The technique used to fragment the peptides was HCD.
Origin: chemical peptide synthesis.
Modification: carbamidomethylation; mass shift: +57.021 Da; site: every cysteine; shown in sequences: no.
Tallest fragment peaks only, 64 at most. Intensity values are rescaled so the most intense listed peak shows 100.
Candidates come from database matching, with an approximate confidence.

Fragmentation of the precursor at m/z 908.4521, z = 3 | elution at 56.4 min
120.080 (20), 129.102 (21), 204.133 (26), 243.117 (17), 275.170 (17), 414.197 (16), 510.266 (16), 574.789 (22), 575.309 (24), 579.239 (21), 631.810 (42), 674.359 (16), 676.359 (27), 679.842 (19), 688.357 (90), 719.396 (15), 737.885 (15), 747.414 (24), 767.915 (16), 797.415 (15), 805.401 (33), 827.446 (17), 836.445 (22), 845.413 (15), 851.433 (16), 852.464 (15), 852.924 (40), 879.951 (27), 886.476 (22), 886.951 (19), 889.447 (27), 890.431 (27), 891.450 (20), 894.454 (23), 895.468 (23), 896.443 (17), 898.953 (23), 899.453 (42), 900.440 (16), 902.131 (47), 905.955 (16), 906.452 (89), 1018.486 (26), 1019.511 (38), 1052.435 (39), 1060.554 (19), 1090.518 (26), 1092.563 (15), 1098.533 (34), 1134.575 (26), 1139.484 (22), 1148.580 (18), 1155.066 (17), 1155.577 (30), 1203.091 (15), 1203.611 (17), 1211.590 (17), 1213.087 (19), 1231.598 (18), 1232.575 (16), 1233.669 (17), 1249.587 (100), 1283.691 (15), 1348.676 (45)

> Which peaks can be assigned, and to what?
y12+ at 1249.587, b12++ at 688.357, y9+ at 906.452, y13+ at 1348.676, b11++ at 631.810, b15++ at 852.924, y8+ at 805.401, y7+ at 676.359, y2+ at 204.133, y11+ at 1134.575, y6+ at 575.309, b6+ at 747.414, b10++ at 574.789, y1-H2O+ at 129.102, F immonium at 120.080, b12-NH3++ at 679.842, b10+ at 1148.580, y12-H2O+ at 1231.598, y3+ at 275.170, b9++ at 510.266, b16-H2O++ at 900.440, y12-NH3+ at 1232.575, b13++ at 737.885

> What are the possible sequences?
CLKFVVSNAENLVDDITETAQTAGK
Estimated confidence: fairly high